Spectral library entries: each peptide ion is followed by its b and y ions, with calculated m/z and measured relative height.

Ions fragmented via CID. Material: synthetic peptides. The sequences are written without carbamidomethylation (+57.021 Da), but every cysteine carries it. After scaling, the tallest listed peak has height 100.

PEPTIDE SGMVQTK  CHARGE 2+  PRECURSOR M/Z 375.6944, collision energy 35
#1 145.06[15] [b2]
#2 147.11[8] [y1]
#3 238.15[1] [y4 2+]
#4 248.16[14] [y2]
#5 276.10[31] [b3]
#6 303.67[39] [y5 2+]
#7 332.18[4] [y6 2+]
#8 475.29[100] [y4]
#9 503.23[6] [b5]
#10 604.28[6] [b6]
#11 606.33[53] [y5]
#12 663.35[13] [y6]

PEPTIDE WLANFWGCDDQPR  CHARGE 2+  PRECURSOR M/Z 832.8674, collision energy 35
#1 272.17[24] [y2]
#2 300.17[9] [b2]
#3 371.21[6] [b3]
#4 400.23[17] [y3]
#5 424.17[1] [y7 2+]
#6 485.25[4] [b4]
#7 515.26[13] [y4]
#8 517.21[3] [y8 2+]
#9 590.75[6] [y9 2+]
#10 630.28[14] [y5]
#11 632.32[18] [b5]
#12 647.77[4] [y10 2+]
#13 683.29[13] [y11 2+]
#14 739.83[5] [y12 2+]
#15 790.31[25] [y6]
#16 818.40[15] [b6]
#17 847.34[100] [y7]
#18 875.42[2] [b7]
#19 1033.42[97] [y8]
#20 1035.45[3] [b8]
#21 1150.48[8] [b9]
#22 1180.48[26] [y9]
#23 1265.50[15] [b10]
#24 1294.53[25] [y10]
#25 1365.56[36] [y11]
#26 1393.56[11] [b11]
#27 1478.65[1] [y12]
#28 1490.62[2] [b12]

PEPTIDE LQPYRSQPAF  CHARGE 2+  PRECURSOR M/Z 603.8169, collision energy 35
#1 237.12[1] [y2]
#2 242.15[29] [b2]
#3 334.18[13] [y3]
#4 339.20[1] [b3]
#5 353.19[1] [y6 2+]
#6 373.20[1] [b6 2+]
#7 434.72[1] [y7 2+]
#8 437.23[1] [b7 2+]
#9 462.23[1] [y4]
#10 483.25[69] [y8 2+]
#11 485.76[2] [b8 2+]
#12 502.27[1] [b4]
#13 521.28[19] [b9 2+]
#14 547.27[1] [y9 2+]
#15 549.27[1] [y5]
#16 658.37[1] [b5]
#17 705.37[1] [y6]
#18 745.40[1] [b6]
#19 868.43[1] [y7]
#20 873.46[20] [b7]
#21 965.48[100] [y8]
#22 970.51[1] [b8]
#23 1041.55[1] [b9]
#24 1093.54[1] [y9]

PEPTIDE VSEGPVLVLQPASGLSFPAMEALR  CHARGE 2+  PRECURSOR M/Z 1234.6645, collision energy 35
#1 359.24[1] [y3]
#2 373.17[1] [b4]
#3 470.22[1] [b5]
#4 488.28[1] [y4]
#5 569.29[1] [b6]
#6 619.32[1] [y5]
#7 639.83[1] [y12 2+]
#8 682.38[4] [b7]
#9 690.36[1] [y6]
#10 723.87[1] [y14 2+]
#11 781.45[6] [b8]
#12 787.41[22] [y7]
#13 787.90[22] [y15 2+]
#14 844.45[1] [y16 2+]
#15 893.98[1] [y17 2+]
#16 894.53[6] [b9]
#17 934.48[8] [y8]
#18 1000.06[1] [y19 2+]
#19 1021.51[12] [y9]
#20 1022.59[27] [b10]
#21 1119.64[1] [b11]
#22 1134.60[3] [y10]
#23 1185.13[1] [y23 2+]
#24 1190.68[2] [b12]
#25 1191.62[9] [y11]
#26 1277.71[2] [b13]
#27 1278.65[8] [y12]
#28 1334.73[1] [b14]
#29 1349.69[2] [y13]
#30 1446.74[100] [y14]
#31 1447.82[65] [b15]
#32 1534.85[3] [b16]
#33 1574.80[23] [y15]
#34 1681.92[8] [b17]
#35 1687.88[25] [y16]
#36 1778.97[1] [b18]
#37 1786.95[11] [y17]
#38 1850.01[1] [b19]
#39 1900.04[4] [y18]
#40 1981.05[1] [b20]
#41 1999.10[1] [y19]

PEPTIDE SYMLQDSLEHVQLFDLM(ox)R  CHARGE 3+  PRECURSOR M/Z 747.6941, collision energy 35
#1 218.12[1] [y3 2+]
#2 251.10[13] [b2]
#3 322.15[1] [y2]
#4 349.17[1] [y5 2+]
#5 382.14[20] [b3]
#6 405.71[1] [y6 2+]
#7 435.24[4] [y3]
#8 469.74[1] [y7 2+]
#9 495.23[11] [b4]
#10 519.28[2] [y8 2+]
#11 550.27[6] [y4]
#12 587.81[7] [y9 2+]
#13 602.77[2] [b10 2+]
#14 623.29[6] [b5]
#15 652.30[14] [b11 2+]
#16 652.33[14] [y10 2+]
#17 697.33[17] [y5]
#18 708.87[8] [y11 2+]
#19 716.33[18] [b12 2+]
#20 738.31[14] [b6]
#21 752.38[3] [y12 2+]
#22 772.87[9] [b13 2+]
#23 809.90[88] [y13 2+]
#24 810.42[88] [y6]
#25 825.34[3] [b7]
#26 846.41[3] [b14 2+]
#27 873.93[97] [y14 2+]
#28 903.92[3] [b15 2+]
#29 930.47[100] [y15 2+]
#30 938.43[9] [b8]
#31 938.48[9] [y7]
#32 960.46[2] [b16 2+]
#33 995.99[93] [y16 2+]
#34 1033.98[1] [b17 2+]
#35 1037.54[4] [y8]
#36 1067.47[3] [b9]
#37 1077.52[1] [y17 2+]
#38 1174.60[1] [y9]
#39 1204.53[1] [b10]
#40 1303.60[2] [b11]
#41 1303.65[2] [y10]
#42 1416.73[1] [y11]
#43 1431.66[1] [b12]
#44 1618.79[1] [y13]

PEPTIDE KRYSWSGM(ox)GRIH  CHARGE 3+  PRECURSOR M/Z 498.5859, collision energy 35
#1 143.11[1] [b2 2+]
#2 156.08[31] [y1]
#3 213.13[2] [y3 2+]
#4 224.64[1] [b3 2+]
#5 241.65[2] [y4 2+]
#6 268.15[6] [b4 2+]
#7 269.16[7] [y2]
#8 285.20[6] [b2]
#9 315.16[18] [y5 2+]
#10 343.67[34] [y6 2+]
#11 361.19[20] [b5 2+]
#12 387.19[32] [y7 2+]
#13 404.71[28] [b6 2+]
#14 425.26[14] [y3]
#15 433.22[12] [b7 2+]
#16 448.27[9] [b3]
#17 480.23[22] [y8 2+]
#18 482.28[70] [y4]
#19 506.74[5] [b8 2+]
#20 523.75[3] [y9 2+]
#21 535.25[8] [b9 2+]
#22 535.30[8] [b4]
#23 605.28[25] [y10 2+]
#24 613.30[52] [b10 2+]
#25 629.32[28] [y5]
#26 669.84[100] [b11 2+]
#27 683.33[53] [y11 2+]
#28 686.34[41] [y6]
#29 721.38[22] [b5]
#30 773.37[21] [y7]
#31 808.41[9] [b6]
#32 865.43[7] [b7]
#33 959.45[1] [y8]
#34 1012.47[1] [b8]
#35 1046.48[1] [y9]
#36 1069.49[1] [b9]
#37 1209.55[1] [y10]

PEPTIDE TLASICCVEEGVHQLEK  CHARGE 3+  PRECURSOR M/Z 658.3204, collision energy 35
#1 215.14[6] [b2]
#2 276.16[1] [y2]
#3 286.18[2] [b3]
#4 327.68[1] [y5 2+]
#5 373.21[1] [b4]
#6 389.24[1] [y3]
#7 405.73[1] [y7 2+]
#8 470.25[1] [y8 2+]
#9 486.29[1] [b5]
#10 517.30[1] [y4]
#11 584.30[1] [y10 2+]
#12 646.32[1] [b6]
#13 654.36[1] [y5]
#14 664.32[1] [y11 2+]
#15 728.83[1] [b13 2+]
#16 744.33[12] [y12 2+]
#17 753.43[1] [y6]
#18 792.86[1] [b14 2+]
#19 800.88[6] [y13 2+]
#20 810.45[1] [y7]
#21 844.39[19] [y14 2+]
#22 849.40[1] [b15 2+]
#23 879.91[100] [y15 2+]
#24 905.42[1] [b8]
#25 913.92[1] [b16 2+]
#26 936.45[1] [y16 2+]
#27 939.49[1] [y8]
#28 1034.46[1] [b9]
#29 1068.53[1] [y9]
#30 1167.60[1] [y10]

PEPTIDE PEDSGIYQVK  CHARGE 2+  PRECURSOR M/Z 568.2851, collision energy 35
#1 227.10[20] [b2]
#2 246.18[5] [y2]
#3 342.13[21] [b3]
#4 354.21[1] [y6 2+]
#5 374.24[4] [y3]
#6 397.72[1] [y7 2+]
#7 429.16[9] [b4]
#8 486.18[3] [b5]
#9 519.76[1] [y9 2+]
#10 537.30[28] [y4]
#11 599.27[12] [b6]
#12 650.39[7] [y5]
#13 707.41[21] [y6]
#14 762.33[5] [b7]
#15 794.44[28] [y7]
#16 890.39[9] [b8]
#17 909.47[100] [y8]
#18 989.46[9] [b9]
#19 1038.51[22] [y9]

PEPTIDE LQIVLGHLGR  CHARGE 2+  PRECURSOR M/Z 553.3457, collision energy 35
#1 175.12[2] [y1]
#2 232.14[7] [y2]
#3 242.15[58] [b2]
#4 270.16[1] [y5 2+]
#5 326.70[6] [y6 2+]
#6 345.22[11] [y3]
#7 355.23[36] [b3]
#8 376.23[2] [y7 2+]
#9 381.24[1] [b7 2+]
#10 432.77[48] [y8 2+]
#11 454.30[26] [b4]
#12 466.29[1] [b9 2+]
#13 482.28[23] [y4]
#14 496.80[14] [y9 2+]
#15 539.30[100] [y5]
#16 567.39[10] [b5]
#17 624.41[6] [b6]
#18 652.39[72] [y6]
#19 751.46[76] [y7]
#20 761.47[10] [b7]
#21 864.54[90] [y8]
#22 874.55[11] [b8]
#23 931.57[4] [b9]
#24 992.60[1] [y9]

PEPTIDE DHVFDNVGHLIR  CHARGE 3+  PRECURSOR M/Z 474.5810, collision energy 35
#1 127.05[1] [b2 2+]
#2 175.12[7] [y1]
#3 201.15[1] [y3 2+]
#4 250.12[1] [b4 2+]
#5 253.09[70] [b2]
#6 269.68[23] [y4 2+]
#7 288.20[13] [y2]
#8 298.19[30] [y5 2+]
#9 347.72[10] [y6 2+]
#10 352.16[31] [b3]
#11 364.65[3] [b6 2+]
#12 401.29[31] [y3]
#13 414.19[5] [b7 2+]
#14 442.70[2] [b8 2+]
#15 499.23[4] [b4]
#16 511.23[9] [b9 2+]
#17 535.79[89] [y9 2+]
#18 538.35[31] [y4]
#19 567.77[9] [b10 2+]
#20 585.32[100] [y10 2+]
#21 595.37[84] [y5]
#22 614.26[15] [b5]
#23 624.31[3] [b11 2+]
#24 653.85[1] [y11 2+]
#25 694.44[5] [y6]
#26 728.30[30] [b6]
#27 808.48[3] [y7]
#28 827.37[6] [b7]
#29 884.39[6] [b8]
#30 923.51[5] [y8]
#31 1021.45[1] [b9]
#32 1070.57[1] [y9]
#33 1134.53[1] [b10]

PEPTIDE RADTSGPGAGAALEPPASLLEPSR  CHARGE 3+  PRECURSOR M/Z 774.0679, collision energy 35
#1 228.15[1] [b2]
#2 262.15[1] [y2]
#3 266.13[2] [b5 2+]
#4 294.64[1] [b6 2+]
#5 301.17[1] [y5 2+]
#6 343.17[2] [b7 2+]
#7 343.17[2] [b3]
#8 359.20[19] [y3]
#9 371.68[2] [b8 2+]
#10 401.23[1] [y7 2+]
#11 407.20[2] [b9 2+]
#12 435.71[3] [b10 2+]
#13 444.22[2] [b4]
#14 471.23[9] [b11 2+]
#15 485.27[3] [y9 2+]
#16 488.25[11] [y4]
#17 506.74[20] [b12 2+]
#18 531.25[3] [b5]
#19 533.80[78] [y10 2+]
#20 563.29[22] [b13 2+]
#21 588.27[4] [b6]
#22 598.32[7] [y11 2+]
#23 601.33[12] [y5]
#24 627.81[70] [b14 2+]
#25 654.86[5] [y12 2+]
#26 676.33[9] [b15 2+]
#27 685.33[10] [b7]
#28 690.38[7] [y13 2+]
#29 714.41[5] [y6]
#30 724.86[10] [b16 2+]
#31 742.35[8] [b8]
#32 754.41[7] [y15 2+]
#33 760.38[17] [b17 2+]
#34 801.45[3] [y7]
#35 803.89[4] [b18 2+]
#36 813.38[7] [b9]
#37 818.44[2] [y17 2+]
#38 860.44[12] [b19 2+]
#39 870.41[2] [b10]
#40 872.48[4] [y8]
#41 895.48[4] [y19 2+]
#42 916.98[17] [b20 2+]
#43 941.44[11] [b11]
#44 969.54[6] [y9]
#45 981.50[44] [b21 2+]
#46 989.52[3] [y21 2+]
#47 1012.48[14] [b12]
#48 1030.03[4] [b22 2+]
#49 1047.03[3] [y22 2+]
#50 1066.59[100] [y10]
#51 1073.54[3] [b23 2+]
#52 1082.55[2] [y23 2+]
#53 1125.56[4] [b13]
#54 1195.63[13] [y11]
#55 1254.61[30] [b14]
#56 1308.72[4] [y12]
#57 1379.75[1] [y13]
#58 1448.71[1] [b16]
#59 1450.79[1] [y14]
#60 1507.81[1] [y15]
#61 1578.85[1] [y16]